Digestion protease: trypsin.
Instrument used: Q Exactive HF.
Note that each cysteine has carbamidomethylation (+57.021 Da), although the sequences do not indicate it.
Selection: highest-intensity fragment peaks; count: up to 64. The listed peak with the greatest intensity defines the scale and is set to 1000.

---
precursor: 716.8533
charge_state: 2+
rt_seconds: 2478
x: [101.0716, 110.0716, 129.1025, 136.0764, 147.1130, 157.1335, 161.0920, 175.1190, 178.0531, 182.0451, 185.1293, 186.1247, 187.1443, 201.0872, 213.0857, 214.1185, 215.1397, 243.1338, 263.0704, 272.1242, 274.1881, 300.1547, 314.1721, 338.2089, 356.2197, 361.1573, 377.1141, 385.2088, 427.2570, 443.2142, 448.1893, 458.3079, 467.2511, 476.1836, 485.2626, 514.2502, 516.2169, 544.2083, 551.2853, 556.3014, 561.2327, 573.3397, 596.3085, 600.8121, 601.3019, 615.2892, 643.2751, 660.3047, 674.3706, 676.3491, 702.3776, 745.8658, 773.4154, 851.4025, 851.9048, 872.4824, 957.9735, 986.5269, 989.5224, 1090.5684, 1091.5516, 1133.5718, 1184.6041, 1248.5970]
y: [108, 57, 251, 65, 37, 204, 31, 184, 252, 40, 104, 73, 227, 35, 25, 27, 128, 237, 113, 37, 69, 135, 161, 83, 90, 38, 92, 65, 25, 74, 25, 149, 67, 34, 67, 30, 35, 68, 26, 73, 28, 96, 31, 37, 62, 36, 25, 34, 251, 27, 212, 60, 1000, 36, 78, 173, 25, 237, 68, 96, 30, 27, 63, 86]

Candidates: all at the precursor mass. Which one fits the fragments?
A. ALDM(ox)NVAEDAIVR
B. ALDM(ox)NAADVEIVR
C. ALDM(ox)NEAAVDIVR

Answer: A (ALDM(ox)NVAEDAIVR).

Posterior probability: 90%
Fragment matches: {"y1": 175.1190, "y2": 274.1881, "y4": 458.3079, "y5": 573.3397, "y6": 702.3776, "y7": 773.4154, "y8": 872.4824, "y9": 986.5269, "y10": 1133.5718, "y11": 1248.5970, "b2": 185.1293, "b3": 300.1547, "b5": 561.2327, "b6": 660.3047, "y5-17": 556.3014, "b5-17": 544.2083, "b6-64": 596.3085, "b6-17": 643.2751, "a2": 157.1335, "internal NV-28": 186.1247, "internal AE": 201.0872, "internal NV": 214.1185, "internal DM(ox)": 263.0704, "internal M(ox)NV": 361.1573, "internal DM(ox)N": 377.1141, "internal DM(ox)NV": 476.1836}